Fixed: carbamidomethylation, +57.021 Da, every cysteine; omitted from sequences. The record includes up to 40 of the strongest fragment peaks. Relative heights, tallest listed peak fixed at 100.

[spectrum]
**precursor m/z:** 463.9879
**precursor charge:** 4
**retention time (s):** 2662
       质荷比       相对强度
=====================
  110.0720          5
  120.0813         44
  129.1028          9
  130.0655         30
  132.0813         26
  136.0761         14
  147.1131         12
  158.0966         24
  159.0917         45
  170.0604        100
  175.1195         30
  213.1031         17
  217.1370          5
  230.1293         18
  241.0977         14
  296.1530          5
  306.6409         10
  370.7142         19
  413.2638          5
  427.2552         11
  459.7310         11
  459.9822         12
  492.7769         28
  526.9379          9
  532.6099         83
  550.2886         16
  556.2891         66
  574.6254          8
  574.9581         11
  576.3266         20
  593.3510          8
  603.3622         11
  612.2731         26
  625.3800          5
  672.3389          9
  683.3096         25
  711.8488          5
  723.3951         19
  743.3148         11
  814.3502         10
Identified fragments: F immonium = 120.0813, Y immonium = 136.0761, W immonium = 159.0917, y1 = 175.1195, a2 = 230.1293, y5^2 = 370.7142, y3-NH3 = 413.2638, y6^2 = 427.2552, precursor-NH3^4 = 459.7310, precursor-NH3^4+i = 459.9822, y7^2 = 492.7769, y12^3 = 532.6099, y8^2 = 550.2886, y13^3 = 556.2891, y4-NH3 = 576.3266, y4 = 593.3510, int(PRQDD) = 612.2731, y5-NH3 = 723.3951, int(PRQDDM) = 743.3148
Peptide call: WAPRQDDMLFYVRR (99%)
Molecular formula: C84H125N25O21S
Mass error: +1.2 ppm
Intensity explained: 58%
Backbone bonds with an ion: 8 of 13
Protein: Uncharacterized protein KIAA0930 (KIAA0930, Q6ICG6)
Position in protein: 44-57
Residues whose order the peaks leave open: P3-D6, Y11-R13

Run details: Sample: Homo sapiens. The peptides come from proteins digested with trypsin. Fragmentation was done with HCD.